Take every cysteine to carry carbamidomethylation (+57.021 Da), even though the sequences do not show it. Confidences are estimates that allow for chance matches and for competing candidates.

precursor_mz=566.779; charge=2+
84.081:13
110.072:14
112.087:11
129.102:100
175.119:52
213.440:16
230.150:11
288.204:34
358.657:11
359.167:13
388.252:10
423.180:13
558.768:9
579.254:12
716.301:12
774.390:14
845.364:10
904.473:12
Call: RSDGYHELR
Posterior probability: 99%
Residues the ladder does not order: R1-D3, G4-Y5
Ions assigned:
- y(1), 175.119
- y(2), 288.204
- immonium H, 110.072
- y(6), 774.390
- b(3), 359.167
- b(7)²⁺, 423.180
- b(5), 579.254
- b(6), 716.301
- immonium R-NH3, 112.087
- b(6)²⁺, 358.657
- b(7), 845.364

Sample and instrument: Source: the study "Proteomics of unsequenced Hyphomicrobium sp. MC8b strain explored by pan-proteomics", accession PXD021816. The sample material stems from Hyphomicrobium sp. MC8b. Differential label-free shotgun proteomics of the unsequenced dichloromethane-degrading bacterium Hyphomicrobium sp. MC8b grown with dichloromethane or methanol as sole carbon source (five biological replicates each in the study), searched against a pan-proteome database of 13 Hyphomicrobium genomes. The aim was to identify proteins needed for dichloromethane degradation, notably the DcmA dehalogenase. Sample details: strain: MC8b; material: cells; medium: mineral minimal medium; time: exponential phase; genome: PRJEB40967. Proteins were digested with trypsin. Instrument for these spectra: Q Exactive HF.